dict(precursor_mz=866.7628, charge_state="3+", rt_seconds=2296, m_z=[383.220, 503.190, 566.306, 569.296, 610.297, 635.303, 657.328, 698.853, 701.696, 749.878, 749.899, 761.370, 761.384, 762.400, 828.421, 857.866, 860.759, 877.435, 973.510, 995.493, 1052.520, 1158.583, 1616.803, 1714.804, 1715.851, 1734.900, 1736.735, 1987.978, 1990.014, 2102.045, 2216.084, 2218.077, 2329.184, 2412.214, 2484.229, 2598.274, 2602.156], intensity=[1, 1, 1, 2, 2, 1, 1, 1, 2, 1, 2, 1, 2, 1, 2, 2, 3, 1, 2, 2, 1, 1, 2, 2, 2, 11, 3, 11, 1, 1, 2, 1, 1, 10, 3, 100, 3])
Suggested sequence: DAPVDLPHHAGELDVEREMAGLAR
Reliability: probable, 90%
Mods: none
Chemical formula: C110H176N34O37S
Monoisotopic mass: 2597.2656 Da
Share of listed intensity explained: 70%
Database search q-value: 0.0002
Protein match: Probable glycine dehydrogenase (decarboxylating) subunit 1 (gcvPA, B8H4V4)
Location: 37-60
Species: Caulobacter vibrioides
Precursor neutral mass: 2597.267 Da
Marked peaks: y10(2+) = 566.306, y15 = 1616.803, y16(2+) = 877.435, y18 = 1987.978, y20 = 2216.084, y22 = 2412.214, y23(3+) = 828.421, parent-H2O(3+) = 860.759, parent = 2598.274

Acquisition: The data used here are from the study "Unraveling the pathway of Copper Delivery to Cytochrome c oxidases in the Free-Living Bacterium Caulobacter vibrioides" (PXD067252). Sample species: Caulobacter vibrioides NA1000. Proteolysis: trypsin. Instrument = timsTOF Pro.